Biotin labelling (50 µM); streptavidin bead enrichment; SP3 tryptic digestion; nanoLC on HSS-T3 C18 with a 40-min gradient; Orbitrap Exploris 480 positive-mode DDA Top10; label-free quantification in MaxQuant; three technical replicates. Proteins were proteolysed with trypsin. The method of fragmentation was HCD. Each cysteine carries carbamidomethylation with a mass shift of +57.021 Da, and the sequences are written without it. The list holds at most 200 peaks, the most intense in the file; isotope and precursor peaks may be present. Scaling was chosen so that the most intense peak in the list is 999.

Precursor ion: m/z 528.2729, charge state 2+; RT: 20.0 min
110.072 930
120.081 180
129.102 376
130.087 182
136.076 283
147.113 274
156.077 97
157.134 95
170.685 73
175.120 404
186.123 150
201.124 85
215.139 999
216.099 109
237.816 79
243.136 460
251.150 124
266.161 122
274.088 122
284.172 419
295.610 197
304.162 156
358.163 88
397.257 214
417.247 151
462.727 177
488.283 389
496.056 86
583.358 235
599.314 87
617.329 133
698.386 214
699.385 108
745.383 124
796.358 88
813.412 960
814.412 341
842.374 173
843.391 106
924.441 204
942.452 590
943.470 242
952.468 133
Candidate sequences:
1) LEDDSVLHK, 99%
Mass error: +1.7 ppm
Explained intensity: 65%
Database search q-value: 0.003
Precursor neutral mass: 1054.531 Da
Order not fixed by the main ion series: S5-V6
Assignments:
- a2, 215.139
- y7, 813.412
- Imm-H, 110.072
- y8, 942.452
- b2, 243.136
- y2, 284.172
- y1-H2O, 129.102
- y7 iso1, 814.412
- y1, 147.113
- y5, 583.358
- y6, 698.386
- y3, 397.257
- y8-H2O, 924.441
- y1-NH3, 130.087
- y8-H2O²⁺, 462.727
- LH internal, 251.150
- y2-H2O, 266.161
- y6 iso1, 699.385
- b3, 358.163